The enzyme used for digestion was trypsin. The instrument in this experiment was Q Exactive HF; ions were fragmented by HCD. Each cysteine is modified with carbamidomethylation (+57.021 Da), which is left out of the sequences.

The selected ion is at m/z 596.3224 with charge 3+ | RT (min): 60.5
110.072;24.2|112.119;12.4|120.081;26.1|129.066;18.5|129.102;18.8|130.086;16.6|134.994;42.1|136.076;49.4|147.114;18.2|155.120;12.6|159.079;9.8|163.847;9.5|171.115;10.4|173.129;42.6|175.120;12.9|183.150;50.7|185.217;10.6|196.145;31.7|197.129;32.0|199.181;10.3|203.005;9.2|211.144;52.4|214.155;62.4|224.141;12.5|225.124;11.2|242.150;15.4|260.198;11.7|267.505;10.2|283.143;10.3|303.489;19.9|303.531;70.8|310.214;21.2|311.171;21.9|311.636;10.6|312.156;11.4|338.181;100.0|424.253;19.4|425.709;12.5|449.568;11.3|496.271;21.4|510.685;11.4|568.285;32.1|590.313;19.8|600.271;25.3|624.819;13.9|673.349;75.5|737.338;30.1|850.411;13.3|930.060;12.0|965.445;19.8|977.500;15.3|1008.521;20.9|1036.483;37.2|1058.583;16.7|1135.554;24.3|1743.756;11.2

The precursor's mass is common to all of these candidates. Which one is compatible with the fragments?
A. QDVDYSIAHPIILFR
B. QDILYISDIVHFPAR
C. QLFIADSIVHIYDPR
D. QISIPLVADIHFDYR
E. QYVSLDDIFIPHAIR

Best fit: D
Looking at matched b and y ions, we get 1 for A, 1 for B, 2 for C, 13 for D and 1 for E.

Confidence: 99%
Assigned peaks: Imm-H (110.072), Imm-F (120.081), Imm-Y (136.076), y1 (175.120), internal IP-CO (183.150), internal IP (211.144), a2 (214.155), b2-H2O (224.141), b2-NH3 (225.124), b2 (242.150), internal PLV (310.214), b3-H2O (311.171), b3-NH3 (312.156), y2 (338.181), b4-H2O (424.253), y6^2+ (425.709), y9^2+ (568.285), p-H2O^3+ (590.313), y4 (600.271), y10^2+ (624.819), y11^2+ (673.349), y5 (737.338), y6 (850.411), y7 (965.445), y8 (1036.483), y9 (1135.554)